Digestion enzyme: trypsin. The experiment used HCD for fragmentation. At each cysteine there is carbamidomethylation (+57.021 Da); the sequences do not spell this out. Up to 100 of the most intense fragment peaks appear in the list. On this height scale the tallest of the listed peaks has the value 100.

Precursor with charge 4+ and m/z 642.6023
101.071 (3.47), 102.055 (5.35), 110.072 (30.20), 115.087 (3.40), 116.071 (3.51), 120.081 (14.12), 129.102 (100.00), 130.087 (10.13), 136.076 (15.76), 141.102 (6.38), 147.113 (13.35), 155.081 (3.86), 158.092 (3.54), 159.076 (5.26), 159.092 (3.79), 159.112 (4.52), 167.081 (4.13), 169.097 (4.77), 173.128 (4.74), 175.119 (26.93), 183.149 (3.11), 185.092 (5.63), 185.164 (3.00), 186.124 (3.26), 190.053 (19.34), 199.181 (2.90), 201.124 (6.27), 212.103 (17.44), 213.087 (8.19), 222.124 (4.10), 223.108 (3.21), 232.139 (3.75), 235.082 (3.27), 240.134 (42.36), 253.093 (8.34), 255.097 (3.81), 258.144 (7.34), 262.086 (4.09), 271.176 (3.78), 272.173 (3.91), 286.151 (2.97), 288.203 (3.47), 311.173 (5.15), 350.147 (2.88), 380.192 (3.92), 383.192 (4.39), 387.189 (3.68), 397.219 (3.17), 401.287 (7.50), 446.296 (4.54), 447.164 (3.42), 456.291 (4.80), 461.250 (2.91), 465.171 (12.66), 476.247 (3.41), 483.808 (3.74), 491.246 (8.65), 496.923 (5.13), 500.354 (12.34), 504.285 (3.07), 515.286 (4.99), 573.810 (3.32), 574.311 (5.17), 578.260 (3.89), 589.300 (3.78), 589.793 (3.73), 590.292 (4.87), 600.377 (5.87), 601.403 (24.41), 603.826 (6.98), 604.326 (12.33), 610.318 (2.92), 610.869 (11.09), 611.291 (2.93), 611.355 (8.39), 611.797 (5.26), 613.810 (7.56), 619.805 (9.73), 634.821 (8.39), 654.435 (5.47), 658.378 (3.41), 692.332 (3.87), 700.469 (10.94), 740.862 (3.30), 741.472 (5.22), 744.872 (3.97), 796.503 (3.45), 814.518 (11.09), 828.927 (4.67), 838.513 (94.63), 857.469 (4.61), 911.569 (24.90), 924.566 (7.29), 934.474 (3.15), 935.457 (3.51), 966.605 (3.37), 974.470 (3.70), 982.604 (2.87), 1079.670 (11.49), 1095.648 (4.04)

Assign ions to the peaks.
y1 +R 175.119; y2 +L 288.203; y3 +L 401.287; y4 +V 500.354; y5 +T 601.403; y6 +V 700.469; y7 +N 814.518; y8 +P 911.569; y8^2 456.291; y9 +A 982.604; y10 +P 1079.670; b2 +KE 258.144; b3 +E 387.189; b4 +K 515.286; b13^2 744.872; b13^3 496.923; b15^2 +PA 828.927; b17^2 +PN 934.474; y1-NH3 158.092; y2-NH3 271.176; y7-H2O 796.503; b2-H2O 240.134; b3-H2O^2 185.092; b7-H2O^2 383.192; b9-NH3^2 504.285; b11-NH3^2 610.318; PNV internal 311.173; PDH internal 350.147; PAPN internal 380.192; KPNG internal 397.219; PDHD internal 465.171; Imm-E 102.055; Imm-H 110.072

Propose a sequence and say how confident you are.
1. KEEKPNGKIPDHDPAPNVTVLLR (near certain, 99%)

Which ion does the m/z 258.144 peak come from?
You are looking at b2 at m/z 258.144, which corresponds to the first 2 residues (KE), charge 1+.

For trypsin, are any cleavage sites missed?
Cleavage was missed after K1 and K8, for a total of 2.

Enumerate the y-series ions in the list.
y1, y2, y3, y4, y5, y6, y7, y8, y9 and y10.